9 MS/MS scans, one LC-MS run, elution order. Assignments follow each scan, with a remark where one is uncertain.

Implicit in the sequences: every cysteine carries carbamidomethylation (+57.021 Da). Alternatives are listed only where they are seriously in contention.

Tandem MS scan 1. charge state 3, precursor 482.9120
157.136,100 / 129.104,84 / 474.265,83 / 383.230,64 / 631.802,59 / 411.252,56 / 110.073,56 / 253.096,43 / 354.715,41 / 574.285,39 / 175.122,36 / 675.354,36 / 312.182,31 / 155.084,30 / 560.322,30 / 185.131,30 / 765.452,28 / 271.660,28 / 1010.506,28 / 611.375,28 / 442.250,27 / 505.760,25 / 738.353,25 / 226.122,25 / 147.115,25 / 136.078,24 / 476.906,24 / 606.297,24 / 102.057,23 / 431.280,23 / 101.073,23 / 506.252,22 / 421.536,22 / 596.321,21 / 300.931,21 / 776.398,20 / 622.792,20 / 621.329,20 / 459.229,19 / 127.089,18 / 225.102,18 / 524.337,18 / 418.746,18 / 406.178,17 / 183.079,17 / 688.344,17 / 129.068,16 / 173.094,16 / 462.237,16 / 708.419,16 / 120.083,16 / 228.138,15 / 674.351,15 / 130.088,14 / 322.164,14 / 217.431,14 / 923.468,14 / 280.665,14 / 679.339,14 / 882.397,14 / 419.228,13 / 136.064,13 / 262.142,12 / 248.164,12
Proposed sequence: ALN[+0.9840]HSFTDEQRK (high)
Chemical formula: C61H95N19O22
Mass error: +16.7 ppm
Explained intensity: 47%
Ion assignments:
mz,ion
101.073,immonium Q
102.057,immonium E
110.073,immonium H
120.083,immonium F
129.104,y1-H2O
130.088,y1-NH3
147.115,y1
157.136,a2
185.131,b2
271.660,y4-H2O++
280.665,y4++
421.536,y10+++
431.280,y3
459.229,y11+++
462.237,y7++
476.906,parent-H2O+++
505.760,y8++
560.322,y4
574.285,y9++
622.792,y10-H2O++
631.802,y10++
675.354,y5
679.339,y11-H2O++
688.344,y11++
776.398,y6
923.468,y7
1010.506,y8

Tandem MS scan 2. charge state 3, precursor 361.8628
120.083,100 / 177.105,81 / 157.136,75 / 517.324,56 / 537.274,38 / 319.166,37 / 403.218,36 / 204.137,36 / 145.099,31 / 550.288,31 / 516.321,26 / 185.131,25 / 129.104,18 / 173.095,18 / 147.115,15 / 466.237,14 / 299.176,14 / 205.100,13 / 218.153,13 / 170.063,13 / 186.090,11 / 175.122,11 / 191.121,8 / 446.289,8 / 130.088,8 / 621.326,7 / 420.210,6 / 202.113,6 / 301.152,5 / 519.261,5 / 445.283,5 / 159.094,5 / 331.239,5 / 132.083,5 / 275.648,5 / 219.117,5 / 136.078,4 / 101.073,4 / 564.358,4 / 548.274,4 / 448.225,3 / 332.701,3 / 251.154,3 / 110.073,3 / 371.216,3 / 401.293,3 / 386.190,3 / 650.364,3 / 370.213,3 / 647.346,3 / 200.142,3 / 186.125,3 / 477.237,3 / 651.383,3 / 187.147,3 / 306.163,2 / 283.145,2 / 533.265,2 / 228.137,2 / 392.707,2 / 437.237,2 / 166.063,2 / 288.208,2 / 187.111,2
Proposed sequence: WIHVAGTN[+0.9840]GK (fairly high)
Chemical formula: C49H74N14O14
Mass error: +14.4 ppm
Explained intensity: 17%
Ion assignments:
mz,ion
110.073,immonium H
129.104,y1-H2O
130.088,y1-NH3
147.115,y1
159.094,immonium W
186.125,y2-H2O
187.111,y2-NH3
204.137,y2
301.152,y3-H2O
319.166,y3
392.707,y8++
420.210,y4
437.237,b3
477.237,y5
548.274,y6
647.346,y7

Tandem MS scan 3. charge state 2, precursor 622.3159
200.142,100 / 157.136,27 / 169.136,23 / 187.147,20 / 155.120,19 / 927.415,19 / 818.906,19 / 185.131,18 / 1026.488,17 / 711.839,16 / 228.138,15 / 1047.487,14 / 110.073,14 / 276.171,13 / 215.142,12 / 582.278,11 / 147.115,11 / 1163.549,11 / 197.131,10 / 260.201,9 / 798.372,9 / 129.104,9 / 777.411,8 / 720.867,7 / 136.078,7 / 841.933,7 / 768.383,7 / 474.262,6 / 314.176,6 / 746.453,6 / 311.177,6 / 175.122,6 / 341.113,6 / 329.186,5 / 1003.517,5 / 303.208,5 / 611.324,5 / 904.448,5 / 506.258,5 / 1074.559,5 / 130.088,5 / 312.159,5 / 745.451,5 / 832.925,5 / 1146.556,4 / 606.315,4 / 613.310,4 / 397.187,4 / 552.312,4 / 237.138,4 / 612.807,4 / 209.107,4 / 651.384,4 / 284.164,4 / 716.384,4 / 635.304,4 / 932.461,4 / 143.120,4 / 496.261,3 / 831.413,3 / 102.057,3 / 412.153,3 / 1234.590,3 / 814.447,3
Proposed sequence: PVDTDGFHDLK (fairly high)
Chemical formula: C55H82N14O19
Mass error: +23.4 ppm
Explained intensity: 20%
Ion assignments:
mz,ion
110.073,immonium H
129.104,y1-H2O
130.088,y1-NH3
147.115,y1
169.136,a2
197.131,b2
260.201,y2
284.164,a3
312.159,b3
613.310,parent-H2O++
716.384,y6
831.413,y7
932.461,y8
1047.487,y9
1146.556,y10

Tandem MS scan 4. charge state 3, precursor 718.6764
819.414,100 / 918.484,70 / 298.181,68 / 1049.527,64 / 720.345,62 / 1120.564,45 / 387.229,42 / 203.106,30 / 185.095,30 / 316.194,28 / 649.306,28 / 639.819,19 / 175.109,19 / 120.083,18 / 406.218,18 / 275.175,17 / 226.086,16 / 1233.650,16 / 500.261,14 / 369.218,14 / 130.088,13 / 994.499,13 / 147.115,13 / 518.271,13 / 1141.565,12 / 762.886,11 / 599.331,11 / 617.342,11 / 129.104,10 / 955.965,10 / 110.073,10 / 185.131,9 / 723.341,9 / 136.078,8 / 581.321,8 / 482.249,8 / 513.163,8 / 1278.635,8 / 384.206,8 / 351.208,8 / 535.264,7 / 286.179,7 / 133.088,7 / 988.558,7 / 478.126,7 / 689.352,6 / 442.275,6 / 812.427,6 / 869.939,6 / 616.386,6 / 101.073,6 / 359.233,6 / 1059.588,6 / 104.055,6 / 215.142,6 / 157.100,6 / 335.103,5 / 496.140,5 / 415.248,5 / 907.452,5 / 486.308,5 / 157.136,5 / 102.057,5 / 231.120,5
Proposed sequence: ENGDDVFVHFSAIQS[+27.9949]EGFK (fairly high)
Chemical formula: C96H136N24O33
Mass error: +17.3 ppm
Explained intensity: 20%
Ion assignments:
mz,ion
101.073,immonium Q
102.057,a1
110.073,immonium H
120.083,immonium F
129.104,y1-H2O
130.088,y1-NH3
147.115,y1
226.086,b2-H2O
351.208,y3
513.163,b5-H2O
639.819,y11++
689.352,y12++
723.341,y6
762.886,y13++
812.427,y14++
869.939,y15++
955.965,y17++
994.499,y9
1141.565,y10
1278.635,y11

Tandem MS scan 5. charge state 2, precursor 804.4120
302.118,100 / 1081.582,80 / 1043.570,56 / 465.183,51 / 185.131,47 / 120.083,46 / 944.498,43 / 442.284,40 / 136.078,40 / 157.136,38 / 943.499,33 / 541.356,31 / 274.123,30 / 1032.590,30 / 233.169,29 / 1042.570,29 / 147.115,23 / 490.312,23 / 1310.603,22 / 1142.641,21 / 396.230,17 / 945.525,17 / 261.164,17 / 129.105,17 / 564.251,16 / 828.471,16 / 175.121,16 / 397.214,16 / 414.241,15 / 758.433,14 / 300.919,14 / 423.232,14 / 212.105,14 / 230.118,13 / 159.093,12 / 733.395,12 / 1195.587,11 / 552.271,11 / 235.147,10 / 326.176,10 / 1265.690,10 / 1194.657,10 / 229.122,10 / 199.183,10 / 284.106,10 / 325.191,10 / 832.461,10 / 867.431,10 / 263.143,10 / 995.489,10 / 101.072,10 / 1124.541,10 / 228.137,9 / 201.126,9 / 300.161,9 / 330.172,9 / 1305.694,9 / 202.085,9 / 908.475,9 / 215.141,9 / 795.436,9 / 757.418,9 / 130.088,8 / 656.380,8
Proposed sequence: ALLDAEQW[+15.9949]LEFEK (medium)
Ion assignments:
mz,ion
101.072,immonium Q
120.083,immonium F
129.105,y1-H2O
130.088,y1-NH3
147.115,y1
157.136,a2
159.093,immonium W
185.131,b2
423.232,y3
552.271,y4
867.431,y6
995.489,y7
1124.541,y8
1195.587,y9
1310.603,y10

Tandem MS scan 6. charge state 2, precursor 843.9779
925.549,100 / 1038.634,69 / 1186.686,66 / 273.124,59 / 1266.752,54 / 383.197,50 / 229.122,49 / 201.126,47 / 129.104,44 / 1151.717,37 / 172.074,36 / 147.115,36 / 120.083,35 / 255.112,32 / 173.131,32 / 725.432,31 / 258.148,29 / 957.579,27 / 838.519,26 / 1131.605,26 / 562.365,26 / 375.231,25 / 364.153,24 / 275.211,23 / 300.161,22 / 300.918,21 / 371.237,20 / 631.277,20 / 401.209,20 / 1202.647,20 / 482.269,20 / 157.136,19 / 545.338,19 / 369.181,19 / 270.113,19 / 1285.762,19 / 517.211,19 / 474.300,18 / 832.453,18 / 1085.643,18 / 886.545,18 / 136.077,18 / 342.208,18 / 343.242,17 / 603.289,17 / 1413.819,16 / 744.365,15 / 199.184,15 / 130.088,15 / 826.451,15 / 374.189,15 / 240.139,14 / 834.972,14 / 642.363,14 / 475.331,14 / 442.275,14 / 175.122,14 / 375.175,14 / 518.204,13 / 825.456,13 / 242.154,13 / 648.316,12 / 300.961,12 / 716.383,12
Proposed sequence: GNTFDLLSLYSSLKK at M+1 (high)
Chemical formula: C77H124N18O24
Explained intensity: 56%
Ion assignments:
mz,ion
120.083,immonium F
129.104,y1-H2O
130.088,y1-NH3
136.077,immonium Y
147.115,y1
172.074,b2
173.131,internal-LS-CO
201.126,internal-LS
229.122,internal-DL
255.112,b3-H2O
273.124,b3
275.211,y2
342.208,internal-DLL
364.153,internal-TFD
475.331,y4
517.211,b5-H2O
545.338,y5-NH3
562.365,y5
631.277,b6-NH3
648.316,b6
725.432,y6
744.365,b7-NH3
838.519,y7
925.549,y8
1038.634,y9
1151.717,y10
1266.752,y11
1413.819,y12

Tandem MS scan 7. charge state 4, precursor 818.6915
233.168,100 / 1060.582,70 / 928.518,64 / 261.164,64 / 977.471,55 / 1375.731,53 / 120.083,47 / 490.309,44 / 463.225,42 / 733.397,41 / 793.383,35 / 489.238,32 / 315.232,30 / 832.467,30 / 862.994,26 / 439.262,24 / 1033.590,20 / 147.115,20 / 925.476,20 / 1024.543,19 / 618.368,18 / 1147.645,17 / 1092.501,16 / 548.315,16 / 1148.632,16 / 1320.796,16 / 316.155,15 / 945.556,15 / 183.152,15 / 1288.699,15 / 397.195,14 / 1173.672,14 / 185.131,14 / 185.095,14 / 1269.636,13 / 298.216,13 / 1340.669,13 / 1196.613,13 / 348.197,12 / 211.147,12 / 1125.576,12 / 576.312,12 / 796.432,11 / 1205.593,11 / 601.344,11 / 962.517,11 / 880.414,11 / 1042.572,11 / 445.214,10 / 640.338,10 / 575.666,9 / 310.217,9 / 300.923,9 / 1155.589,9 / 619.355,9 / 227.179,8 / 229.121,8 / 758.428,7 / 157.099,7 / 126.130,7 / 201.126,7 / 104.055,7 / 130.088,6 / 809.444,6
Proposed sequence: APSGPVHLNFPLRQPLMPILDPSPFSGEEK at M+1 (fairly high)
Chemical formula: C150H232N38O42S
Explained intensity: 31%
Ion assignments:
mz,ion
104.055,immonium M
120.083,immonium F
130.088,y1-NH3
147.115,y1
397.195,y7++
439.262,internal-PILD
489.238,y9++
575.666,b16+++
793.383,y7
862.994,b16++
880.414,y8
928.518,b17++
977.471,y9
1033.590,b19++
1092.501,y10
1147.645,b21++
1205.593,y11

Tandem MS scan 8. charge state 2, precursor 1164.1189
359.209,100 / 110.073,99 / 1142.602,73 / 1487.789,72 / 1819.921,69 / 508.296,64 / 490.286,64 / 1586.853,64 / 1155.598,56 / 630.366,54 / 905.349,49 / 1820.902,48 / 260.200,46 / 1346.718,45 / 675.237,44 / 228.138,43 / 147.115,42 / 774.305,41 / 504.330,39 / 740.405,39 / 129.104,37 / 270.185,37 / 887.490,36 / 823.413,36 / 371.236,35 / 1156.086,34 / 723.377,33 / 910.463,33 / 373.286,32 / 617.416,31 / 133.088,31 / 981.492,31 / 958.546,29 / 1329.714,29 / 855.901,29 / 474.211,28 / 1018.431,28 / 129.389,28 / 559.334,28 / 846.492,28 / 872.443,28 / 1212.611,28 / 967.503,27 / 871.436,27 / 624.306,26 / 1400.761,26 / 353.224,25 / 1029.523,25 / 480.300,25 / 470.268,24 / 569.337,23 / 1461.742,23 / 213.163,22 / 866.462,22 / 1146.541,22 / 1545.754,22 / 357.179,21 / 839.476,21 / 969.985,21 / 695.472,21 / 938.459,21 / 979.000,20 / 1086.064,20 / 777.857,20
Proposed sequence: AVDGLIIVGAEQSWPQLECLK at M+1 (very low); or AVDGLIIVGAEQSWPQ[+0.9840]LECLK (very low); or AVDGLIIVGAEQ[+0.9840]SWPQLECLK (very low)
Ion assignments (best match):
mz,ion
129.104,y1-H2O
147.115,y1
260.200,y2
569.337,b6
1545.754,y13

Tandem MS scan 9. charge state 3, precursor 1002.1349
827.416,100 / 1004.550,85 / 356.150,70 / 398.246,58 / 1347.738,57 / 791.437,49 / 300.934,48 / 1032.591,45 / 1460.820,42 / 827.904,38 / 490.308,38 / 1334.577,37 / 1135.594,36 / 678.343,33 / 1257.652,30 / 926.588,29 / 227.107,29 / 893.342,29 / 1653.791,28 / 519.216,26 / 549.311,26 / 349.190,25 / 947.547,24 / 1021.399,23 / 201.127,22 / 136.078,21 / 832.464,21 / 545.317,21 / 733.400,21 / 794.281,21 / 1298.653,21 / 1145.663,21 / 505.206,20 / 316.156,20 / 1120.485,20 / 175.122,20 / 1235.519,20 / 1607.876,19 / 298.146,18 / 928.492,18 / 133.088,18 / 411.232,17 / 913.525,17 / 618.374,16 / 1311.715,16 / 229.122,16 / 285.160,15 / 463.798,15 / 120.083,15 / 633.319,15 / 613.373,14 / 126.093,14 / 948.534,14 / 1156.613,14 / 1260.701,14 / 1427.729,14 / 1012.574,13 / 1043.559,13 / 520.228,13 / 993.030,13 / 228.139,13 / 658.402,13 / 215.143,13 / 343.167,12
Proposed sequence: CEPYEDVQVDVP[+15.9949]EEYMGGVIESLSSR at M+1 (medium); or CEPYEDVQVDVPEEYM[+15.9949]GGVIESLSSR at M+1 (very low)
Ion assignments (best match):
mz,ion
136.078,immonium Y
175.122,y1
343.167,internal-DVQ
349.190,y3
519.216,internal-EPYE
549.311,y5
678.343,y6
791.437,y7
794.281,b6
893.342,b7
947.547,y9
1004.550,y10
1021.399,b8
1120.485,b9
1135.594,y11
1235.519,b10
1298.653,y12
1334.577,b11
1427.729,y13

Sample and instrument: Conditions of this sample: material: bacterial cells; medium: meat simulation medium; time: exponential growth phase. Proteins were digested with trypsin. MS instrument: Q Exactive HF-X | fragmentation: HCD.